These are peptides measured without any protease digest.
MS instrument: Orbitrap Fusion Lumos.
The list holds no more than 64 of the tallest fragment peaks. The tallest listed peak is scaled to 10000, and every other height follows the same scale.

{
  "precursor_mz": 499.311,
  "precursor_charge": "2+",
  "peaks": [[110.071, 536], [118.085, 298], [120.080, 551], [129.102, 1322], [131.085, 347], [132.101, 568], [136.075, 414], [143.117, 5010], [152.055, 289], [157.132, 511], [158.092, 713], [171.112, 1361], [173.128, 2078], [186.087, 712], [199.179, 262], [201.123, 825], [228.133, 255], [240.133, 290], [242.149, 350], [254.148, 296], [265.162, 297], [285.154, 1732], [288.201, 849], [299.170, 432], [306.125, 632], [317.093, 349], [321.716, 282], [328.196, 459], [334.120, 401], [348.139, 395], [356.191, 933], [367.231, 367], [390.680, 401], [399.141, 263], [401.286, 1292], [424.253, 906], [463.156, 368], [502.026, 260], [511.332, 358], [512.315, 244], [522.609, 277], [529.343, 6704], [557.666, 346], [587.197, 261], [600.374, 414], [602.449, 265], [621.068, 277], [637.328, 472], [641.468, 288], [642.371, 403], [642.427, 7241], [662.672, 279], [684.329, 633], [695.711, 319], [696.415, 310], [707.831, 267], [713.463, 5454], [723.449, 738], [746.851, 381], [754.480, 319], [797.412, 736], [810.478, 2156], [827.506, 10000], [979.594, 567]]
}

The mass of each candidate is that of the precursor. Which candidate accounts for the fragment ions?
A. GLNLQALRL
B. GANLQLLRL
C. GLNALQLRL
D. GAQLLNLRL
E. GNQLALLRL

Answer: C
Matches among the b and y ions: 8 for A, 6 for B, 11 for C, 3 for D and 3 for E.

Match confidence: firm
Labelled peaks:
ion	m/z
y(1)	132.101
y(2)	288.201
y(3)	401.286
y(4)	529.343
y(5)	642.427
y(5)++	321.716
y(6)	713.463
y(7)	827.506
b(2)	171.112
b(3)	285.154
b(4)	356.191
y(4)-H2O	511.332
y(4)-NH3	512.315
y(7)-NH3	810.478
a(2)	143.117
a(4)	328.196
internal NA-CO	158.092
internal NA	186.087
internal LN	228.133
internal LQ	242.149
internal LNA	299.170